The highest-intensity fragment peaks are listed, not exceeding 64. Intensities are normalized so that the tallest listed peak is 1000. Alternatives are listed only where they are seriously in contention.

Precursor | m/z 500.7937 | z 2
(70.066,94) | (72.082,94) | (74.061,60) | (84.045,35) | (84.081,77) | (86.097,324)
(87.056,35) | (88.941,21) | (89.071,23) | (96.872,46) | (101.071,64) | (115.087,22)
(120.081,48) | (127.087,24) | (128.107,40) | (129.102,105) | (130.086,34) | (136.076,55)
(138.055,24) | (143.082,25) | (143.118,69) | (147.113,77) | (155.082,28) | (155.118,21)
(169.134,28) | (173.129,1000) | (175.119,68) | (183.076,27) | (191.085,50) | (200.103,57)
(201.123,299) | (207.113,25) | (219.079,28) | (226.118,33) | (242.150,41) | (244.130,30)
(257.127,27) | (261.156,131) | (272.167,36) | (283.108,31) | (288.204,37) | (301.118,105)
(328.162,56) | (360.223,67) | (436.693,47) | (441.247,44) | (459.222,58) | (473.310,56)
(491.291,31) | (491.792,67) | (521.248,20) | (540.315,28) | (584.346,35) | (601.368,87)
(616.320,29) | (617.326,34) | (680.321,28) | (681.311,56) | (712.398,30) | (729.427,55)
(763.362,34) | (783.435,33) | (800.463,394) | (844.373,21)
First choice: SIAQQLVNK (prob. 99%)
Formula: C43H77N13O14
Monoisotopic mass: 999.5713 Da
Bond coverage: 7 of 8
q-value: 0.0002
Annotated peaks:
147.113	y1
261.156	y2
360.223	y3
473.310	y4
601.368	y5
729.427	y6
800.463	y7
201.123	b2
129.102	y1-H2O
130.086	y1-NH3
244.130	y2-NH3
584.346	y5-NH3
712.398	y6-NH3
783.435	y7-NH3
173.129	a2
491.792	precursor-H2O(2+)
200.103	int. AQ
242.150	int. QL
257.127	int. QQ
328.162	int. AQQ
441.247	int. IAQQ
72.082	V immonium
84.045	Q-NH3 immonium
84.081	K-NH3 immonium
86.097	L/I immonium
87.056	N immonium
101.071	Q immonium

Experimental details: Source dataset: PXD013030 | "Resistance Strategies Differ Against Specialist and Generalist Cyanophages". Conditions of this sample: organism: Synechococcus; treatment: cyanophage infection. The digest was prepared with trypsin. Peptides were fragmented with HCD and the spectra were recorded on Q Exactive.